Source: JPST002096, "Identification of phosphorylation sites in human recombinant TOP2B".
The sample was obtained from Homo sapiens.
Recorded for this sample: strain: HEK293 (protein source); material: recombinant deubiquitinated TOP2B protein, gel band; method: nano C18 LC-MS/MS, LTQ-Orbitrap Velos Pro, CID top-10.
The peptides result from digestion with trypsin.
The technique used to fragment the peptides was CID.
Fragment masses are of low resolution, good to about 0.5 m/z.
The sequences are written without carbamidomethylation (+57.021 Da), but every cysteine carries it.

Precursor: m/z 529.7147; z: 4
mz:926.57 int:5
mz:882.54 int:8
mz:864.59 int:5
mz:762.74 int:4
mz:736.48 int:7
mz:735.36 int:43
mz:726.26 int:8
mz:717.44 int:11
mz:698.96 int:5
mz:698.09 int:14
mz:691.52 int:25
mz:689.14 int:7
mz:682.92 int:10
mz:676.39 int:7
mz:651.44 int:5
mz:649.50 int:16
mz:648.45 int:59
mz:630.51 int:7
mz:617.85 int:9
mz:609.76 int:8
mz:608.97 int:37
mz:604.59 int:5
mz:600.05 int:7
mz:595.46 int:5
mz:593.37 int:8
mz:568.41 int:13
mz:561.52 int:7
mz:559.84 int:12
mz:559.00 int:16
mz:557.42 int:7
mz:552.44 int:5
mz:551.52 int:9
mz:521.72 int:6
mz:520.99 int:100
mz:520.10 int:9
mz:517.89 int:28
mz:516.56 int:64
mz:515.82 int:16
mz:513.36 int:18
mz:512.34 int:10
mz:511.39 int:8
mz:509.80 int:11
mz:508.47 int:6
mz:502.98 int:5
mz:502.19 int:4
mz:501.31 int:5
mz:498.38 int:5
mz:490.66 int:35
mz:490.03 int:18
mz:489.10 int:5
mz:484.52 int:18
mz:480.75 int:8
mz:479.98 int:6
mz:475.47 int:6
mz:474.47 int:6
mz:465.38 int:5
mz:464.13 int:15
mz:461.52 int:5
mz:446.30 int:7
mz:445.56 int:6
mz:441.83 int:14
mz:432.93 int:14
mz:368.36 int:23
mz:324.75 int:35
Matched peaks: {"648.45": "y6", "324.75": "y6(2+)", "735.36": "y7", "368.36": "y7(2+)", "882.54": "y8", "441.83": "y8(2+)", "698.09": "y13(2+)", "593.37": "b5", "568.41": "b10(2+)", "617.85": "b11(2+)", "691.52": "b12(2+)", "717.44": "y7-H2O", "515.82": "b9-H2O(2+)", "608.97": "b11-H2O(2+)", "464.13": "b4 or y4", "649.50": "y6 iso1", "736.48": "y7 iso1"}
Likeliest peptide: FDSNEEDSASVFSPSFGLK with an iron(III) ion in place of three protons (+52.911 Da) (unlocalised)
Est. probability: 0.40